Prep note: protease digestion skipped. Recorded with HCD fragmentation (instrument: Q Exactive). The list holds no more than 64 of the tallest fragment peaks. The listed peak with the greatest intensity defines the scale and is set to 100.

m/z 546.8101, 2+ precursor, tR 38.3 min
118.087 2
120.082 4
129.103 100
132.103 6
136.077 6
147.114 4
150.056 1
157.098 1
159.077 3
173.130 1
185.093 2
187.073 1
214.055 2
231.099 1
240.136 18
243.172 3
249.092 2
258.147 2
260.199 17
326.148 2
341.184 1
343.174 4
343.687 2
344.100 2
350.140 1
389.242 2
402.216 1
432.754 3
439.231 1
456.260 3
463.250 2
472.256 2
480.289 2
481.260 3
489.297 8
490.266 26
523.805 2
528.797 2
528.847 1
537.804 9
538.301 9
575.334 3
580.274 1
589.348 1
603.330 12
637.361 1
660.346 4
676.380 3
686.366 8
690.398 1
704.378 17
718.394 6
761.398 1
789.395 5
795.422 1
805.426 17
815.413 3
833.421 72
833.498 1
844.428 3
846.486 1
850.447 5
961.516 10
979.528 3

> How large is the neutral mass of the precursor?
1091.606 Da, calculated as (m/z − 1.00728) × 2.

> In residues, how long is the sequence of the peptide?
The peptide is 9 residues long.

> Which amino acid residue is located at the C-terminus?
Leucine or isoleucine (L/I)

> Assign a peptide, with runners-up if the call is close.
DARLFTEKI
Certainty: very strong

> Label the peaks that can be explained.
y1 132.103; y2 260.199; y3 389.242; y5 637.361; y8^2+ 489.297; b2 187.073; b3 343.174; b4 456.260; b5 603.330; b6 704.378; b7 833.421; b8 961.516; b8^2+ 481.260; y2-NH3 243.172; y8-H2O^2+ 480.289; b3-NH3 326.148; b4-NH3 439.231; b6-H2O 686.366; b6-H2O^2+ 343.687; b7-H2O 815.413; b8-H2O^2+ 472.256; a2 159.077; a5 575.334; a6 676.380; a7 805.426; precursor-H2O^2+ 537.804; precursor-NH3^2+ 538.301; TE internal 231.099; EK-H2O internal 240.136; EK internal 258.147; Imm-F 120.082

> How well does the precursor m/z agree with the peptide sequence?
With a calculated m/z of 546.8060, the error comes to +7.4 ppm.

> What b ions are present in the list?
b2, b3, b4, b5, b6, b7 and b8.

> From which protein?
Little elongation complex subunit 2 (ICE2, Q659A1), residues 170 to 178.